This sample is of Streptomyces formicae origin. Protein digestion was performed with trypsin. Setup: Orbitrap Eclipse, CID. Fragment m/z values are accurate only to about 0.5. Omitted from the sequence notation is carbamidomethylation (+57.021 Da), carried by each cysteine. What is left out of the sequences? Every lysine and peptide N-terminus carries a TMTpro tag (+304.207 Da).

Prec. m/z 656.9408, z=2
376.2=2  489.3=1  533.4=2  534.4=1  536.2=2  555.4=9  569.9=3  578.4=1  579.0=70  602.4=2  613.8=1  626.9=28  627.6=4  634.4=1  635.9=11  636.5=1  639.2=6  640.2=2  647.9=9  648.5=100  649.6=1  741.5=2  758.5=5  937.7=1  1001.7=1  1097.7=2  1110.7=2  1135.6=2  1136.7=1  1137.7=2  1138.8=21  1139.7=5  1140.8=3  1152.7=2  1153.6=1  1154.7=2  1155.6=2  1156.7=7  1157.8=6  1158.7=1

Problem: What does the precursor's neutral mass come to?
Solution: By the relation M = (m/z − 1.00728) × 2, M is 1311.867 Da.

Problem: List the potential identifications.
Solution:
1) ALLRPVIAR | 0.95

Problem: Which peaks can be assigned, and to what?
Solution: b1 (376.2); y5 (555.4); b8^2 (569.9); precursor-H2O^2 (647.9); b4 (758.5); a8 (1110.7); b8 (1138.8); b8 13C (1139.7)

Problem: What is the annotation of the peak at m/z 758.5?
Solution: It is b4 at m/z 758.5: the first 4 residues (ALLR), charge 1+.

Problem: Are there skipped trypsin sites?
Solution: No site was missed.

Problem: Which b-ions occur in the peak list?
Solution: b1, b4 and b8.